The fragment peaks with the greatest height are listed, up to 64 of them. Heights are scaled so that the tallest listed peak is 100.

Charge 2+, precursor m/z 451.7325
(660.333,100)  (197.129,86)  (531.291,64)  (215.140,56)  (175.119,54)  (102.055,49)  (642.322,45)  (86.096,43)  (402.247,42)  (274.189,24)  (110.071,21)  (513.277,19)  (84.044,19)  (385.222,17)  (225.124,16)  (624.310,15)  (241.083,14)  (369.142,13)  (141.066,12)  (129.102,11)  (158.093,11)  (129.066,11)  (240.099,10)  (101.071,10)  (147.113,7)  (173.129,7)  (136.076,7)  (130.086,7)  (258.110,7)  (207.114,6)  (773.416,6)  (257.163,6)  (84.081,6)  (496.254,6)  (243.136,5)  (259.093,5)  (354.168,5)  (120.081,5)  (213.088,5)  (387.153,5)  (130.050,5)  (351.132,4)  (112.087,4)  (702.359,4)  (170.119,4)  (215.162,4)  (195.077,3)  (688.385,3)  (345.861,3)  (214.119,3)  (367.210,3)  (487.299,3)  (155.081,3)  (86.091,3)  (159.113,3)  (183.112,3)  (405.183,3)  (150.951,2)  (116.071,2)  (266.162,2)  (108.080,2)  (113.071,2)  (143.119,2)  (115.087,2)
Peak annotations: [(175.119, "y1"), (274.189, "y2"), (402.247, "y3"), (531.291, "y4"), (660.333, "y5"), (773.416, "y6"), (243.136, "b2"), (158.093, "y1-NH3"), (257.163, "y2-NH3"), (385.222, "y3-NH3"), (513.277, "y4-H2O"), (642.322, "y5-H2O"), (225.124, "b2-H2O"), (354.168, "b3-H2O"), (102.055, "a1"), (215.140, "a2"), (240.099, "internal EQ-H2O"), (241.083, "internal EE-H2O"), (258.110, "internal EQ"), (259.093, "internal EE"), (369.142, "internal EEQ-H2O"), (387.153, "internal EEQ"), (84.044, "Imm-E-H2O"), (86.096, "Imm-L/I"), (101.071, "Imm-Q"), (112.087, "Imm-R-NH3")]
Candidates:
* ELEEQVR (99%)
Modifications: none | Theoretical neutral mass: 901.4505 Da | Precursor error: -0.1 ppm | Matched intensity: 70% | Bond coverage: 6 of 6 | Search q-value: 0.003 | Source protein: KN motif and ankyrin repeat domain-containing protein 1 (KANK1, Q14678) | Location: 276-282 | Taxon: Homo sapiens | Precursor neutral mass: 901.450 Da

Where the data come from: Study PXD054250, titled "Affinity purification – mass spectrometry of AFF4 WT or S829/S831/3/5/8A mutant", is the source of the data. Source species: Homo sapiens. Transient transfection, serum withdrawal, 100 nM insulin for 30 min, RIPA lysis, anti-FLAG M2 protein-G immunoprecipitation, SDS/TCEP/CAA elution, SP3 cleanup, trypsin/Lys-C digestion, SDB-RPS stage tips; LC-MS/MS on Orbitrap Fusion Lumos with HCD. Conditions of this sample: strain: HEK293T; material: cells; treatment: insulin; dose: 100 nM; time: 30 min; extract: anti-FLAG immunoprecipitation. Protein cleavage by trypsin. Note that the instrument was Orbitrap Fusion Lumos. Fragment m/z values are singly charged equivalents where a charge could be assigned, and as recorded otherwise.